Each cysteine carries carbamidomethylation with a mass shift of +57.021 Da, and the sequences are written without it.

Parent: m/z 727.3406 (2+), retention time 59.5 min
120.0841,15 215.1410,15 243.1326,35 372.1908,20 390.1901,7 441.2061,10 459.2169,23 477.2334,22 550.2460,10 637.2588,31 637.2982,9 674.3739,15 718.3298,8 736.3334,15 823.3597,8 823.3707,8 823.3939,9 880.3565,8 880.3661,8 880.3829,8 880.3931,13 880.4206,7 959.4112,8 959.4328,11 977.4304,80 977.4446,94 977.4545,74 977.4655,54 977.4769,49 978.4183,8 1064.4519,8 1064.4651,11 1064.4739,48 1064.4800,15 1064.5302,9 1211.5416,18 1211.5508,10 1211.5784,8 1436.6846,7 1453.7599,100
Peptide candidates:
1. ELFSPGSVSCNTR, confident, 99%
Modified residues: only the fixed ones
Formula: C60H96N18O22S
Calculated monoisotopic mass: 1452.6667 Da
Precursor error: -0.1 ppm
Intensity explained: 38%
Bond coverage: 8 of 12
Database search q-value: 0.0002
Neutral mass: 1452.667 Da
Residues the ladder does not order: E1-L2, V8-S9, N11-R13
Annotation: 215.14 a2, 243.13 b2, 372.19 b3-H2O, 459.22 b4-H2O, 477.23 b4, 550.25 y4, 718.33 b7, 736.33 y6, 823.37 y7, 880.39 y8, 959.43 y9-H2O, 977.44 y9, 1064.47 b10, 1064.48 y10, 1211.55 y11

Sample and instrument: Origin (species): Fasciola hepatica. Sample details: material: extracellular vesicles from excretory-secretory products; time: adult stage, 5 h culture; extract: gravity flow dialysis isolation. Proteins were proteolysed with trypsin.